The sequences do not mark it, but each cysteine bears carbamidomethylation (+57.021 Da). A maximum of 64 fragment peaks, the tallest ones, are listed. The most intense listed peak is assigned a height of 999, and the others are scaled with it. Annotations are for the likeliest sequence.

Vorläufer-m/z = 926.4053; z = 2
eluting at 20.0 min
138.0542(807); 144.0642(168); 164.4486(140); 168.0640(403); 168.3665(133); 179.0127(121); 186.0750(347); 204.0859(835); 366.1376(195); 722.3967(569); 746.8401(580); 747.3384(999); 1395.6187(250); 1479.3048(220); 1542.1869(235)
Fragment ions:
| m/z | ion |
|---|---|
| 722.3967 | y6 |
| 1395.6187 | y11 |
| 746.8401 | y12²⁺ |
| 747.3384 | y12²⁺ isotope |
Peptide: QCAPPQQCCPPPQQR (prob. 0.60) / another sequence or form (prob. 0.40)
Precursor neutral mass: 1850.796 Da

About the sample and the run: Sample source (organism): Homo sapiens. Saliva from people presenting with symptoms suggestive of tuberculosis was profiled by label-free shotgun proteomics to find candidate diagnostic protein biomarkers. Eleven confirmed TB cases were age-matched with eleven patients with other respiratory diseases, and pooled TB and non-TB samples were also run. Protease: trypsin. Measured on Q Exactive (HCD).